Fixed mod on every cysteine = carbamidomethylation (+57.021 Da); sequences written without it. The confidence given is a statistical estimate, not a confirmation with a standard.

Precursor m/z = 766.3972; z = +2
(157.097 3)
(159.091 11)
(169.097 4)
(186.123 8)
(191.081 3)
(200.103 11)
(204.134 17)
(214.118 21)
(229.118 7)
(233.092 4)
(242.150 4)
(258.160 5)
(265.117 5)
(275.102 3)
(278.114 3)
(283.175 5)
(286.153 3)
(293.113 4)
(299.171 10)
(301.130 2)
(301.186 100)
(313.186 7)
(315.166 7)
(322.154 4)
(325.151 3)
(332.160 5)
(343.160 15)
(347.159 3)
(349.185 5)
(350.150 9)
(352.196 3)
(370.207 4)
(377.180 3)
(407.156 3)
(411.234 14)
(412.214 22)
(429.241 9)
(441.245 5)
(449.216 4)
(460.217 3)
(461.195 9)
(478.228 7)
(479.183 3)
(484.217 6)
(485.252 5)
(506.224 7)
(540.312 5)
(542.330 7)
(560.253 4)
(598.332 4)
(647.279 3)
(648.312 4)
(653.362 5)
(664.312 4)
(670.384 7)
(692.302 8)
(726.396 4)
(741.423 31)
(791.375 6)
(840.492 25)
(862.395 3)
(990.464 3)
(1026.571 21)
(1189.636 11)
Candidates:
#1 GGVEYWVAQIQPGK | 99%
Mods: none | Chemical formula: C71H106N18O20 | Theoretical neutral mass: 1530.7831 Da | Error: -2.1 ppm | Share of listed intensity explained: 84% | Protein match: Large ribosomal subunit protein uL16 (rplP, Q9HWE2) | Residues: 88-101 | Species: Pseudomonas aeruginosa | Order taken from the database: G1-V3, G13-K14
Annotation: 204.134: y2, 301.186: y3, 429.241: y4, 542.330: y5, 670.384: y6, 741.423: y7, 840.492: y8, 1026.571: y9, 1189.636: y10, 214.118: b3, 343.160: b4, 506.224: b5, 692.302: b6, 791.375: b7, 990.464: b9, 283.175: y3-H2O, 411.234: y4-H2O, 412.214: y4-NH3, 653.362: y6-NH3, 325.151: b4-H2O, 186.123: a3, 315.166: a4, 478.228: a5, 664.312: a6, 157.097: internal-GV, 200.103: internal-AQ, 229.118: internal-VE, 242.150: internal-QI, 258.160: internal-WV-CO, 265.117: internal-EY-CO, 275.102: internal-EY-H2O, 286.153: internal-WV, 293.113: internal-EY, 299.171: internal-VAQ, 313.186: internal-AQI, 322.154: internal-YW-CO, 350.150: internal-YW, 370.207: internal-QIQ, 441.245: internal-AQIQ, 449.216: internal-YWV, 485.252: internal-WVAQ, 159.091: Imm-W

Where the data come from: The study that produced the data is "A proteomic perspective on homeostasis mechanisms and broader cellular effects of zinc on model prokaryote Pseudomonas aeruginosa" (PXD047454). Sample from Pseudomonas aeruginosa PAO1. Recorded for this sample: material: cells; medium: M9 minimal medium; time: 16 h (mid-log phase). Enzyme: trypsin. MS/MS acquired on Q Exactive.